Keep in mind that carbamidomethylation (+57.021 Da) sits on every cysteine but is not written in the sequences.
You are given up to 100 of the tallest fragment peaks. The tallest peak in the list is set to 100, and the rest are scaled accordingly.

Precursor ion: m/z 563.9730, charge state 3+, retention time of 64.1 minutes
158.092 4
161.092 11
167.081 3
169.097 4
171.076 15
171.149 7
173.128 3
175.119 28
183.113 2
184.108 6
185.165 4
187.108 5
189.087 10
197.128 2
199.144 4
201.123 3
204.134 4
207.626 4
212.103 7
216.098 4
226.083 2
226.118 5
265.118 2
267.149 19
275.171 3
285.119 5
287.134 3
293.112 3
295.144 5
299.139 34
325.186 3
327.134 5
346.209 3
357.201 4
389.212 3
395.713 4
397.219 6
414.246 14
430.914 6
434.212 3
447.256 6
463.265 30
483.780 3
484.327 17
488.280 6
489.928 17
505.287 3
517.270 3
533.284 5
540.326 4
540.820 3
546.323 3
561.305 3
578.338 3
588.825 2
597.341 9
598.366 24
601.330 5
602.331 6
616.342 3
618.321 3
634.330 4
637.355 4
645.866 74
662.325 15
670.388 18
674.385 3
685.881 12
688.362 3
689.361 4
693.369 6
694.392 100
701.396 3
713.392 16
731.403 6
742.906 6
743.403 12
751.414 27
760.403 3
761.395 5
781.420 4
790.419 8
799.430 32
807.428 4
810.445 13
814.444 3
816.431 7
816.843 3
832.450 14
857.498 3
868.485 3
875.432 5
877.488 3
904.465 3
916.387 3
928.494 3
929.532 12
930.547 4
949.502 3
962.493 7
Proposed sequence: STNPPNLRPDLAPAAR (prob. 99%)
PTMs: none
Chemical formula: C72H120N24O23
Theoretical neutral mass: 1688.8958 Da
Error: +0.8 ppm
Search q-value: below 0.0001
Protein's organism: Ruegeria pomeroyi
Observed mass: 1688.897 Da
Annotated peaks: 694.392 -> y13 2+; 645.866 -> y12 2+; 463.265 -> y13 3+; 175.119 -> y1; 751.414 -> y14 2+; 598.366 -> y6; 713.392 -> y7; 171.076 -> b2-H2O; 414.246 -> y4; 810.445 -> y8; 685.881 -> y13-NH3 2+; 161.092 -> a2; 189.087 -> b2; 597.341 -> y11 2+; 212.103 -> internal-NP; 397.219 -> y4-NH3; 742.906 -> y14-NH3 2+; 184.108 -> internal-NP-CO; 693.369 -> internal-PNLRPD; 285.119 -> b3-H2O; 169.097 -> internal-AP; 637.355 -> y12-NH3 2+; 357.201 -> y7 2+; 158.092 -> y1-NH3; 207.626 -> y4 2+; 216.098 -> internal-TN; 325.186 -> internal-PNL; 483.780 -> y9 2+; 578.338 -> internal-PPNLR; 588.825 -> y11-NH3 2+
Further peaks fit a co-eluting peptide: RDVLTTGIAASPGAATGK (3+), giving 204.134 -> y2; 447.256 -> y5; 601.330 -> y7; 688.362 -> y8; 743.403 -> b7

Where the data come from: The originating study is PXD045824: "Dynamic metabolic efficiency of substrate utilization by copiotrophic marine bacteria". Species in the dataset: Alteromonas macleodii and Ruegeria pomeroyi DSS-3. Conditions of this sample: strain: DSS-3; material: cells; medium: acetate. The protease used was trypsin. MS/MS acquired on Orbitrap Fusion.